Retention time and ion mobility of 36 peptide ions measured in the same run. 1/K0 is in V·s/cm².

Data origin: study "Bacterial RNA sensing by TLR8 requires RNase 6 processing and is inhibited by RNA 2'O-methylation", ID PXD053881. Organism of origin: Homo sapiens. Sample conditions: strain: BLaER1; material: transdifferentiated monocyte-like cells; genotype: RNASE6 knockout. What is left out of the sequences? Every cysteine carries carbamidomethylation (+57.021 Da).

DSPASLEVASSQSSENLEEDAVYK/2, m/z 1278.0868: 64.6 min, 1/K0 1.310
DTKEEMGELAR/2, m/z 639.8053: 20.9 min, 1/K0 0.937
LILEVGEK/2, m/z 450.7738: 39.7 min, 1/K0 0.803
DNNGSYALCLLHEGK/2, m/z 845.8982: 55.8 min, 1/K0 1.118
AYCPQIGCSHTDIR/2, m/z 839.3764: 26.4 min, 1/K0 1.053
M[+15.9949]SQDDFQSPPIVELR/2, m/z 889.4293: 65.3 min, 1/K0 1.089
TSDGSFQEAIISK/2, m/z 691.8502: 41.7 min, 1/K0 0.977
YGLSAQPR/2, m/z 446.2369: 15.3 min, 1/K0 0.814
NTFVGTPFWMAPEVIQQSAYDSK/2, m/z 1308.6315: 88.8 min, 1/K0 1.316
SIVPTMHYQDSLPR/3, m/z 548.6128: 53.0 min, 1/K0 0.846
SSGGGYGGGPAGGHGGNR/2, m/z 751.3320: 2.7 min, 1/K0 0.964
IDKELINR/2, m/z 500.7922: 13.2 min, 1/K0 0.849
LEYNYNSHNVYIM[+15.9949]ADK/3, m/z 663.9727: 40.8 min, 1/K0 0.851
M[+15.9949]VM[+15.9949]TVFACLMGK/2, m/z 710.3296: 71.9 min, 1/K0 0.987
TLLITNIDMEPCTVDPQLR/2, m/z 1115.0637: 82.5 min, 1/K0 1.244
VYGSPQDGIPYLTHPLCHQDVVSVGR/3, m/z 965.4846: 67.8 min, 1/K0 1.024
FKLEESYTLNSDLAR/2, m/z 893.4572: 59.1 min, 1/K0 1.094
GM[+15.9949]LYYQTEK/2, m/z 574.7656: 17.2 min, 1/K0 0.886
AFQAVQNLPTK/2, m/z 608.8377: 36.6 min, 1/K0 0.912
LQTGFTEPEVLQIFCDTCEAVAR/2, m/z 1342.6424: 91.3 min, 1/K0 1.337
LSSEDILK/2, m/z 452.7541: 34.6 min, 1/K0 0.804
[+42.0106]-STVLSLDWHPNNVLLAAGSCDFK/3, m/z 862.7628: 87.1 min, 1/K0 0.970
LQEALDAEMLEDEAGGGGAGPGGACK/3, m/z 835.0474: 67.1 min, 1/K0 1.043
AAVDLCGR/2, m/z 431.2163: 15.2 min, 1/K0 0.774
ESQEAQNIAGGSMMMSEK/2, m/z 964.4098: 42.5 min, 1/K0 1.138
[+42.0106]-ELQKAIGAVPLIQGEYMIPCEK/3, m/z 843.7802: 77.0 min, 1/K0 0.949
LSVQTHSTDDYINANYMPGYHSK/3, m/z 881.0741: 52.2 min, 1/K0 1.001
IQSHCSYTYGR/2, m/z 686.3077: 9.3 min, 1/K0 0.974
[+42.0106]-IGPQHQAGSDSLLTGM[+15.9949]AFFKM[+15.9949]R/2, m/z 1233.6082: 68.6 min, 1/K0 1.346
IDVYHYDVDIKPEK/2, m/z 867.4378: 48.7 min, 1/K0 1.109
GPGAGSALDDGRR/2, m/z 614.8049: 6.5 min, 1/K0 0.930
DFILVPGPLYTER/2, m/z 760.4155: 84.0 min, 1/K0 1.020
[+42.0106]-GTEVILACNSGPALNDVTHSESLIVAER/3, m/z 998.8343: 82.0 min, 1/K0 1.012
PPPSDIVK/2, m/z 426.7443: 14.7 min, 1/K0 0.772
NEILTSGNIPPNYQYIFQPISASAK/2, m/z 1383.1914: 84.6 min, 1/K0 1.363
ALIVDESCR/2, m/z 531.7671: 24.4 min, 1/K0 0.872